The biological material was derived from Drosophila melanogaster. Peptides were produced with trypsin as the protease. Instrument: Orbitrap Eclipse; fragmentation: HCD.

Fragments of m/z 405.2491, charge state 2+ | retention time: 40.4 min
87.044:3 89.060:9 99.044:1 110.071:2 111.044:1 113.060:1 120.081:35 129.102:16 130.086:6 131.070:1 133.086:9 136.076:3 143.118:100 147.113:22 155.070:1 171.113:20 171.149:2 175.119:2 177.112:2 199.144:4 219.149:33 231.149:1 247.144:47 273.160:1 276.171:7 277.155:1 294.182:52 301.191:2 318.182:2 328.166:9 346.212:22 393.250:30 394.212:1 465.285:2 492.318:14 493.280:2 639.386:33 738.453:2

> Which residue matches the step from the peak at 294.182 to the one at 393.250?
The residue matching the gap of 99.068 is valine (V), residue mass 99.068.

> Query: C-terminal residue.
Lysine, symbol K.

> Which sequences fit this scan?
AVFVVFK
Confidence: very high

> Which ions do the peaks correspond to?
147.113 y1 +K; 294.182 y2 +F; 393.250 y3 +V; 492.318 y4 +V; 639.386 y5 +F; 738.453 y6 +V; 171.113 b2 +AV; 318.182 b3 +F; 129.102 y1-H2O; 130.086 y1-NH3; 276.171 y2-H2O; 277.155 y2-NH3; 143.118 a2; 171.149 internal VV-CO; 199.144 internal VV; 219.149 internal VF-CO; 247.144 internal VF; 346.212 internal VFV; 493.280 internal FVVF; 120.081 imm F

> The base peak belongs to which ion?
mz=143.118; ion=a2; description=the first 2 residues (AV), charge 1+, minus CO

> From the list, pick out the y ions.
y1, y2, y3, y4, y5 and y6.